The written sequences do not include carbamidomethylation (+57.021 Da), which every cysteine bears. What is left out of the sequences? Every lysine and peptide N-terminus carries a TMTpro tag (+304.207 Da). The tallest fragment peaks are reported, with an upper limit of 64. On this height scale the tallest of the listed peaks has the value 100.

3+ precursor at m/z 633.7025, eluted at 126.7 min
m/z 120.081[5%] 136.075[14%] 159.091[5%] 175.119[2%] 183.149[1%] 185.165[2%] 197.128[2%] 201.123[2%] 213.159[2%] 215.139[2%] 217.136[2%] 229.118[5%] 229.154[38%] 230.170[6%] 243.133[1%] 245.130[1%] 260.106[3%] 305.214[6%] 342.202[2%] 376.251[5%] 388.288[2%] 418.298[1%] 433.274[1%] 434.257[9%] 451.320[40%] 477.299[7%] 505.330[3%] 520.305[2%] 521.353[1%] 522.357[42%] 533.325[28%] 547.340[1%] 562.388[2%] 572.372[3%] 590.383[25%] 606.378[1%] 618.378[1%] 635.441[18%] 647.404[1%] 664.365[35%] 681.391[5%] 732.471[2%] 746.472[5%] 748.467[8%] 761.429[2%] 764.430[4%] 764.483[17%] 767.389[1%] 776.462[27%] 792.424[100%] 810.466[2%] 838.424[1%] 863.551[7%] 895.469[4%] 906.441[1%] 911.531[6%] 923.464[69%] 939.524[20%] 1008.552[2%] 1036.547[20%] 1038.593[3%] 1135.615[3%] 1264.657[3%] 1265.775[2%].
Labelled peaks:
- b4, 792.424
- b5, 923.464
- y2, 522.357
- y1, 451.320
- b3, 664.365
- b2, 533.325
- b6, 1036.547
- y3, 635.441
- y4, 764.483
- b1, 434.257
- y5, 863.551
- whole tag, 305.214
- y4-H2O, 746.472
- int VE, 229.118
- a4, 764.430
- a5, 895.469
- int MQ, 260.106
- a2, 505.330
- b7, 1135.615
- b8, 1264.657
- int VE-CO, 201.123
- int EL-CO, 215.139
- a6, 1008.552
- int LVE, 342.202
- int LV-CO, 185.165
- int ML-CO, 217.136
- int LV, 213.159
- int ML, 245.130
- b5-NH3, 906.441
- int EL, 243.133
Best candidate: EVMQMLVELAK
Probability correct: 99%
Molecular formula: C72[13C]14H149N15[15N]4O23S2
Theoretical neutral mass: 1898.0866 Da
Intensity explained: 68%
Backbone bonds with an ion: 10 of 10

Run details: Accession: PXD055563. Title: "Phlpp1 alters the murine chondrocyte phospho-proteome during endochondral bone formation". This sample is of Mus musculus origin. Recorded for this sample: material: chondrocytes; extract: total protein (unenriched); fraction: 07. Proteins were digested with trypsin. Acquisition was done on Orbitrap Fusion Lumos.